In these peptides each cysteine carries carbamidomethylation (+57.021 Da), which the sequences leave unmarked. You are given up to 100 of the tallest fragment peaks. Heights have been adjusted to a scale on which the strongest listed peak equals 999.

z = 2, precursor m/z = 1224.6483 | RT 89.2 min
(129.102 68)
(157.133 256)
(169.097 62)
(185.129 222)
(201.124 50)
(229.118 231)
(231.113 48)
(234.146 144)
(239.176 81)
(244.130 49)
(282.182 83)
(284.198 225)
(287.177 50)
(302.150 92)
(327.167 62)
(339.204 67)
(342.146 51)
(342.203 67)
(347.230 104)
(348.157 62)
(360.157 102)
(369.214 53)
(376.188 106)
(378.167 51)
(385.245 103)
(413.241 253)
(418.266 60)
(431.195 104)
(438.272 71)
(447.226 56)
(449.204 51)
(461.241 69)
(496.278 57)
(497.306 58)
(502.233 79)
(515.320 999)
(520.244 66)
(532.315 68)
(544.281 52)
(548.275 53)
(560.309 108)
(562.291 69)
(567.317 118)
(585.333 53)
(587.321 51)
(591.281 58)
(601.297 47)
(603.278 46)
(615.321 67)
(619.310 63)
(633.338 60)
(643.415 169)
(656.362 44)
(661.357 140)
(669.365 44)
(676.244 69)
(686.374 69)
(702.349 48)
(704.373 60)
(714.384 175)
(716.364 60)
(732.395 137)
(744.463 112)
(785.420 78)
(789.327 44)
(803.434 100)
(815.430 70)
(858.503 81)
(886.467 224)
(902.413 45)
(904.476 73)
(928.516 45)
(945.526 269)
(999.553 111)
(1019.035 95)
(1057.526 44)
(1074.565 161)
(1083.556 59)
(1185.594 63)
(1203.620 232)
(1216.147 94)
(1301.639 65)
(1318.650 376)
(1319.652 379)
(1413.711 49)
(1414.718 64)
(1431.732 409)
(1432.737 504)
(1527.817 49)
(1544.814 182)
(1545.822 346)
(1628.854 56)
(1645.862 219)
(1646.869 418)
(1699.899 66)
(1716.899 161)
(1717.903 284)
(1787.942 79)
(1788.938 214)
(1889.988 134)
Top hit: ALVEFTAATLLDEESNTKPALSK
Estimated confidence: confident
Not ruled out: none close
PTMs: none; Cleavages seen: 19 of 22; Protein match: AB hydrolase-1 domain-containing protein (KIW84_052192, A0A9D4WPN5); Precursor neutral mass: 2447.282 Da; Order taken from the database: A1-L2, S22-K23
Fragment assignments: 129.102 y1-H2O; 157.133 a2; 169.097 int(PA); 185.129 b2; 201.124 int(LS); 229.118 int(VE); 234.146 y2; 244.130 int(TAA); 282.182 int(PAL); 284.198 b3; 342.203 int(LVE); 347.230 y3; 360.157 int(EFT-H2O); 369.214 int(PALS); 376.188 int(VEF); 378.167 int(EFT); 385.245 a4; 413.241 b4; 418.266 y4; 449.204 int(EFTA); 497.306 y5-H2O; 515.320 y5; 532.315 a5; 560.309 b5; 643.415 y6; 661.357 b6; 714.384 b7-H2O; 716.364 y13++; 732.395 b7; 744.463 y7; 785.420 b8-H2O; 803.434 b8; 858.503 y8; 886.467 b9-H2O; 904.476 b9; 928.516 y9-NH3; 945.526 y9; 999.553 b10-H2O; 1203.620 y11; 1216.147 parent-NH3++; 1318.650 y12; 1319.652 y12 iso1; 1413.711 y13-H2O; 1414.718 y13-NH3; 1431.732 y13; 1432.737 y13 iso1; 1544.814 y14; 1628.854 y15-NH3; 1645.862 y15; 1646.869 y15 iso1; 1716.899 y16; 1717.903 y16 iso1; 1787.942 y17

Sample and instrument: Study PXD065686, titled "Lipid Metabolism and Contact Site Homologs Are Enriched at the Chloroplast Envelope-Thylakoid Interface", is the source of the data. Sample organism: Lathyrus oleraceus. Recorded for this sample: material: chloroplast membrane fraction; extract: sucrose gradient membrane fraction, in-gel tryptic digest. Enzyme: trypsin. The instrument used was Orbitrap Eclipse.